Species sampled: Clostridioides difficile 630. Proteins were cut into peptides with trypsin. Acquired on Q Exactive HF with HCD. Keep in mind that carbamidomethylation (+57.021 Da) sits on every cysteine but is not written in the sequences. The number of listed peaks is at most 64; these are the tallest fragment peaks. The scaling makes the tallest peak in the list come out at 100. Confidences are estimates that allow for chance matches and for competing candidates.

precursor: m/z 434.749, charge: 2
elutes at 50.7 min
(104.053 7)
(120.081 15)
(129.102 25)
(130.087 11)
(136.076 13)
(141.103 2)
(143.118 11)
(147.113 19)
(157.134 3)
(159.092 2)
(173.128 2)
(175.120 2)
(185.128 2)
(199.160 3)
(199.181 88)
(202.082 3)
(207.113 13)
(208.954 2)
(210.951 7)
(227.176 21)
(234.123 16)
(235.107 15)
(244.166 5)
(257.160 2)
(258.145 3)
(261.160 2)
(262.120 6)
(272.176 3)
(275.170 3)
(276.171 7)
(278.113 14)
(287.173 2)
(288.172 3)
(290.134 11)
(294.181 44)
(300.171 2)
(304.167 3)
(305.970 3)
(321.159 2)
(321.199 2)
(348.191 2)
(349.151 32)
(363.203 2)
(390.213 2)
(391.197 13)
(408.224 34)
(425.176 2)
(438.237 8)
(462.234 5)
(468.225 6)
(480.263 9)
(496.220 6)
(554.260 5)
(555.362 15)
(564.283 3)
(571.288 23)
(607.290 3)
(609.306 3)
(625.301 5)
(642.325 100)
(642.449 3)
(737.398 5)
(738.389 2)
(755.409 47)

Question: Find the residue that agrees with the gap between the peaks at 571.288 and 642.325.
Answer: The gap comes to 71.037. The residue that fits is alanine (A), residue mass 71.037.

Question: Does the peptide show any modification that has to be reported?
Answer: No.

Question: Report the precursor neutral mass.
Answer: Multiplying (m/z − 1.00728) by 2 gives a neutral mass of 867.483 Da.

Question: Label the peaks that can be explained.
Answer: y1 +K at 147.113 | y2 +F at 294.181 | y3 +N at 408.224 | y4 +Y at 571.288 | y5 +A at 642.325 | y6 +L at 755.409 | b2 +IL at 227.176 | y1-18 at 129.102 | y1-17 at 130.087 | y2-18 at 276.171 | y3-18 at 390.213 | y3-17 at 391.197 | y4-17 at 554.260 | y5-17 at 625.301 | y6-17 at 738.389 | a2 at 199.181 | internal-LA-28 at 157.134 | internal-LA at 185.128 | internal-AY-28 at 207.113 | internal-NF-28 at 234.123 | internal-AY at 235.107 | internal-NF at 262.120 | internal-YN at 278.113 | internal-LAY at 348.191 | internal-AYN at 349.151 | internal-LAYN at 462.234 | internal-AYNF at 496.220 | Imm-F at 120.081 | Imm-Y at 136.076

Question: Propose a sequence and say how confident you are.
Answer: ILAYNFK
Probability: 0.99
Other possibilities: none